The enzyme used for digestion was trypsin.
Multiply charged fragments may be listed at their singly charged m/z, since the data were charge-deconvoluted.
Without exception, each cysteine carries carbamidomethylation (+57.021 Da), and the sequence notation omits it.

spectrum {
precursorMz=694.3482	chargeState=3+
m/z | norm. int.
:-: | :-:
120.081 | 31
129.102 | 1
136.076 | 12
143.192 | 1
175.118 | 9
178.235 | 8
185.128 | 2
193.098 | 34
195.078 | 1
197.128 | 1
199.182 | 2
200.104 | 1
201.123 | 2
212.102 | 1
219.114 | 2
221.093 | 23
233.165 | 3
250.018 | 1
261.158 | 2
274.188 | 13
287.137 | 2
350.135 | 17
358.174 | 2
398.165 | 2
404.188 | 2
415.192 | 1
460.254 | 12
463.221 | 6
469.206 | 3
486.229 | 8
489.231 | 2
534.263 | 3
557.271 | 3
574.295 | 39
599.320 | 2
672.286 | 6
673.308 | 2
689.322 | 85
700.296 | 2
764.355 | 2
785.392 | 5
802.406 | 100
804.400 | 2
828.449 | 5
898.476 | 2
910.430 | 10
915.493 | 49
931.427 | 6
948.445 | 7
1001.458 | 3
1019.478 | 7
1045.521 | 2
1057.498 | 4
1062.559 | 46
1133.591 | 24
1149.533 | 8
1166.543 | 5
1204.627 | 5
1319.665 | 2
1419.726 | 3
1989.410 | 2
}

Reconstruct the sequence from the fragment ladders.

The precursor ion at m/z 694.3482 carries charge 3+, so its neutral mass is 2080.023 Da.

y series, C-terminal end first, starting from the mass of water plus a proton (19.018):
y1 175.118: +156.100 = R
y2 274.188: +99.070 = V
y(n) 460.254: +186.066 = a gap, perhaps W, or A + D, or E + G
y(n) 574.295: +114.041 = N
y(n) 689.322: +115.027 = D
y(n) 802.406: +113.084 = L/I
y(n) 915.493: +113.087 = L/I
y(n) 1062.559: +147.066 = F
y(n) 1133.591: +71.032 = A
y(n) 1204.627: +71.036 = A
y(n) 1419.726: +215.099 = a gap, perhaps N + T, or Q + S
The gap from the last y ion to the whole peptide (MH+) is 661.30, which corresponds to residues left unassigned

b ions in order from the N-terminus, measured from a proton (1.007):
b2 221.093: +220.086 = a gap, perhaps G + Y
b3 350.135: +129.042 = E
b4 463.221: +113.086 = L/I
b5 534.263: +71.042 = A
b(n) 948.445: +414.182 = residues left unassigned
b(n) 1019.478: +71.033 = A
b(n) 1166.543: +147.065 = F

The complement of y 1419.726 lies 128.05 from b 534.263: Q

Sequence with mass gaps: {220.086}ELAQ{215.099}AAFLLDN{186.066}VR. L is written for L/I.

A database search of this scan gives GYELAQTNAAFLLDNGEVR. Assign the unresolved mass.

220.086 = GY (calculated 220.085)
215.099 = TN (calculated 215.091)
186.066 = GE (calculated 186.064)
Peptide mass: 2080.023 Da (calculated).

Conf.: confident
Annotated peaks: 175.118: y1 | 274.188: y2 | 460.254: y4 | 574.295: y5 | 689.322: y6 | 802.406: y7 | 915.493: y8 | 1062.559: y9 | 1133.591: y10 | 1204.627: y11 | 1419.726: y13 | 221.093: b2 | 350.135: b3 | 463.221: b4 | 534.263: b5 | 948.445: b9 | 1019.478: b10 | 1166.543: b11 | 557.271: y5-NH3 | 1045.521: y9-NH3 | 931.427: b9-NH3 | 1001.458: b10-H2O | 1149.533: b11-NH3 | 193.098: a2 | 185.128: int(LA) | 200.104: int(AQ) | 219.114: int(AF) | 233.165: int(FL-CO) | 261.158: int(FL) | 287.137: int(TNA) | 358.174: int(TNAA) | 415.192: int(AQTN) | 120.081: immonium F | 136.076: immonium Y